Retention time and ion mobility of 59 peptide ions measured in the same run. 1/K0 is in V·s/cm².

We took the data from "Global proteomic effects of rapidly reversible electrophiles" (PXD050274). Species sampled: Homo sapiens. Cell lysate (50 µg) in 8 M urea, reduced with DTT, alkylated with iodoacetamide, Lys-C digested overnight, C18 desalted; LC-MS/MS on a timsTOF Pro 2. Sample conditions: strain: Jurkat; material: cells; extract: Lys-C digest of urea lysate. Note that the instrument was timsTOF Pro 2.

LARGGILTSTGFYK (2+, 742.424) RT 29.8 min; 1/K0 = 1.030
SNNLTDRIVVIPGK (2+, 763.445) RT 30.2 min; 1/K0 = 1.041
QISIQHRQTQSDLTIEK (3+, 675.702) RT 21.9 min; 1/K0 = 0.897
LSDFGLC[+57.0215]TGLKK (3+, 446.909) RT 28.8 min; 1/K0 = 0.741
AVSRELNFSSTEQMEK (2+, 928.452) RT 25.6 min; 1/K0 = 1.122
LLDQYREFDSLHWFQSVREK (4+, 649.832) RT 38.2 min; 1/K0 = 0.861
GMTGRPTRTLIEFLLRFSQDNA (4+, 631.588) RT 47.5 min; 1/K0 = 0.894
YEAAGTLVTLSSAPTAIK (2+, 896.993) RT 36.1 min; 1/K0 = 1.216
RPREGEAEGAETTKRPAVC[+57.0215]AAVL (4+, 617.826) RT 22.2 min; 1/K0 = 0.927
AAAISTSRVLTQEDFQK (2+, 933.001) RT 27.3 min; 1/K0 = 1.178
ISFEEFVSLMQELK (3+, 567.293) RT 55.6 min; 1/K0 = 0.846
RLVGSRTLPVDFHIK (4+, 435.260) RT 28.4 min; 1/K0 = 0.789
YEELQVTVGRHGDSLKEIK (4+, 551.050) RT 25.5 min; 1/K0 = 0.871
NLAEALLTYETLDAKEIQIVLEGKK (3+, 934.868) RT 52.0 min; 1/K0 = 1.139
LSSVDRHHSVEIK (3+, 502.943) RT 15.8 min; 1/K0 = 0.809
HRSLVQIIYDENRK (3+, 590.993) RT 26.6 min; 1/K0 = 0.871
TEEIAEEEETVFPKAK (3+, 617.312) RT 28.8 min; 1/K0 = 0.918
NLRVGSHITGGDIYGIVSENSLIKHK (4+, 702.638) RT 32.9 min; 1/K0 = 1.018
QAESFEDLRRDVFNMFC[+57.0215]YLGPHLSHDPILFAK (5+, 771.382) RT 51.9 min; 1/K0 = 0.944
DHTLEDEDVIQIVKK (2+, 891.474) RT 30.1 min; 1/K0 = 1.141
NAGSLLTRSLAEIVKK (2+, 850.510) RT 35.6 min; 1/K0 = 1.145
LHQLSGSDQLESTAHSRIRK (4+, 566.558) RT 19.9 min; 1/K0 = 0.844
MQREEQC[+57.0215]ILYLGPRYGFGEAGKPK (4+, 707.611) RT 30.9 min; 1/K0 = 0.965
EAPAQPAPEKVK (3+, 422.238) RT 15.1 min; 1/K0 = 0.773
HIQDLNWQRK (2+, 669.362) RT 21.0 min; 1/K0 = 0.985
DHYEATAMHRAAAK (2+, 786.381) RT 14.9 min; 1/K0 = 1.042
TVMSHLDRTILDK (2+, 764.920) RT 26.8 min; 1/K0 = 1.048
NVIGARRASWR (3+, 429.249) RT 18.5 min; 1/K0 = 0.737
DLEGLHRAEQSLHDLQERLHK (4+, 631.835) RT 34.7 min; 1/K0 = 0.883
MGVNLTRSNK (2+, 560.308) RT 19.0 min; 1/K0 = 0.899
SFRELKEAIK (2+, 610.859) RT 21.7 min; 1/K0 = 0.957
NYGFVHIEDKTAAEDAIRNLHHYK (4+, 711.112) RT 30.1 min; 1/K0 = 0.934
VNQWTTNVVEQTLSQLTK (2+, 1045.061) RT 49.0 min; 1/K0 = 1.235
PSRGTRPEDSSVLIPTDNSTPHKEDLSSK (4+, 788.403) RT 22.1 min; 1/K0 = 0.978
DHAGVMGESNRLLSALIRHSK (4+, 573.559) RT 34.6 min; 1/K0 = 0.862
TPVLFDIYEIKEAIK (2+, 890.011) RT 44.1 min; 1/K0 = 1.192
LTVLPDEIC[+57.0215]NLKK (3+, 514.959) RT 31.9 min; 1/K0 = 0.808
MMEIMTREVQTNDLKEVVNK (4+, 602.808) RT 31.6 min; 1/K0 = 0.881
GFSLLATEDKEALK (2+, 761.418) RT 31.6 min; 1/K0 = 1.086
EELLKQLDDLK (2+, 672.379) RT 33.3 min; 1/K0 = 0.997
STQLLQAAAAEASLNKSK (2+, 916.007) RT 30.7 min; 1/K0 = 1.225
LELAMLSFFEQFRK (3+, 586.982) RT 49.9 min; 1/K0 = 0.838
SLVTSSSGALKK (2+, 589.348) RT 19.3 min; 1/K0 = 0.946
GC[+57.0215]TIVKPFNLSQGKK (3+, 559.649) RT 24.6 min; 1/K0 = 0.848
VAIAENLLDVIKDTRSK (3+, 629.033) RT 39.5 min; 1/K0 = 0.893
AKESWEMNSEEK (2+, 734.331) RT 19.5 min; 1/K0 = 0.993
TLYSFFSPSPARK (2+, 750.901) RT 33.4 min; 1/K0 = 1.049
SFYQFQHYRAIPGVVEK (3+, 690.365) RT 30.9 min; 1/K0 = 0.969
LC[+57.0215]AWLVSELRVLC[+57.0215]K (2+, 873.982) RT 43.9 min; 1/K0 = 1.142
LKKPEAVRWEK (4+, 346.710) RT 17.8 min; 1/K0 = 0.715
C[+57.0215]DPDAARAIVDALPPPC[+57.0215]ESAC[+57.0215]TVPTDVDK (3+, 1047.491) RT 36.2 min; 1/K0 = 0.969
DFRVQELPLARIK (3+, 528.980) RT 34.1 min; 1/K0 = 0.837
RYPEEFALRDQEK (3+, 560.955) RT 23.6 min; 1/K0 = 0.875
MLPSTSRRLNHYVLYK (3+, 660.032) RT 24.0 min; 1/K0 = 0.920
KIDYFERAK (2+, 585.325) RT 19.9 min; 1/K0 = 0.927
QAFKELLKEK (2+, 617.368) RT 22.4 min; 1/K0 = 0.963
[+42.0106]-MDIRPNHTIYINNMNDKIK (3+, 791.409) RT 30.8 min; 1/K0 = 1.054
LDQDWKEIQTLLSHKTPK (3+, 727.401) RT 34.9 min; 1/K0 = 0.994
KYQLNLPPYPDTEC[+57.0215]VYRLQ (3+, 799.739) RT 37.0 min; 1/K0 = 0.930